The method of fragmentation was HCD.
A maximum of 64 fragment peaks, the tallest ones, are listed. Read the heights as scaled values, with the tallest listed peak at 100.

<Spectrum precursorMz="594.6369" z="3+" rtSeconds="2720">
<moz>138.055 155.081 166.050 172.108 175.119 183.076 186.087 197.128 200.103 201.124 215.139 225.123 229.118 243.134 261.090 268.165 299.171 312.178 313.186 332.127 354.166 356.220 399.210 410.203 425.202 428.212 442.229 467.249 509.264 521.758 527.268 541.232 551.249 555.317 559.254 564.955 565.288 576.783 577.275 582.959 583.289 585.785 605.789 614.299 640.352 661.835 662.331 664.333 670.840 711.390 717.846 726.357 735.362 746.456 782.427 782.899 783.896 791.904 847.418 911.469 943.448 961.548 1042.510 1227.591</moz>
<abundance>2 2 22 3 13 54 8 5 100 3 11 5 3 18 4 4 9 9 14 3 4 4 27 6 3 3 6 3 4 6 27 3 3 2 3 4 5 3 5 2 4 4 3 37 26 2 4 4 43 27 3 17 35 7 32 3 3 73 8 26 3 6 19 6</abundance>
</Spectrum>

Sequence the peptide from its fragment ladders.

The precursor, m/z 594.6369 with charge state 3+, has neutral mass 1780.889 Da.

The y ladder begins at 19.018 (water plus a proton) and is read from the C-terminus:
y1 175.119: +156.101 = R
y2 312.178: +137.059 = H
y3 399.210: +87.032 = S
y4 527.268: +128.058 = Q
y5 640.352: +113.084 = L/I
y6 711.390: +71.038 = A
y7 782.427: +71.037 = A
y8 911.469: +129.042 = E
y9 1042.510: +131.041 = M
y11 1227.591: +185.081 = a gap, perhaps A + N, or G + Q
What remains between the final y ion and the whole peptide (MH+)? 554.31 = an open gap

b series, read from the N-terminus, beginning at a proton (1.007):
b2 200.103: +199.096 = a gap, perhaps A + Q
b3 313.186: +113.083 = L/I
b4 442.229: +129.043 = E
b5 555.317: +113.088 = L/I

These steps get as far as {199.096}LEL{185.081}MEAALQSHR, leaving the gaps open. L = Leu or Ile.

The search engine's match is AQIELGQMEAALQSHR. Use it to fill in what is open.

- AQ: calculated 199.096, observed 199.096
- GQ: calculated 185.080, observed 185.081
Calculated mass 1780.889 Da; observed 1780.889 Da.

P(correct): 0.99
Interpreted peaks: 175.119 = y(1), 312.178 = y(2), 399.210 = y(3), 527.268 = y(4), 640.352 = y(5), 711.390 = y(6), 782.427 = y(7), 911.469 = y(8), 1042.510 = y(9), 521.758 = y(9)^2+, 585.785 = y(10)^2+, 1227.591 = y(11), 614.299 = y(11)^2+, 670.840 = y(12)^2+, 735.362 = y(13)^2+, 791.904 = y(14)^2+, 200.103 = b(2), 313.186 = b(3), 442.229 = b(4), 555.317 = b(5), 576.783 = y(10)-H2O^2+, 577.275 = y(10)-NH3^2+, 605.789 = y(11)-NH3^2+, 661.835 = y(12)-H2O^2+, 662.331 = y(12)-NH3^2+, 726.357 = y(13)-H2O^2+, 782.899 = y(14)-H2O^2+, 847.418 = y(15)-NH3^2+, 183.076 = b(2)-NH3, 425.202 = b(4)-NH3, 172.108 = a(2), 186.087 = GQ internal, 215.139 = IE-CO internal, 225.123 = IE-H2O internal, 243.134 = IE internal, 261.090 = ME internal, 299.171 = LGQ internal, 332.127 = MEA internal, 356.220 = IEL internal, 428.212 = ELGQ internal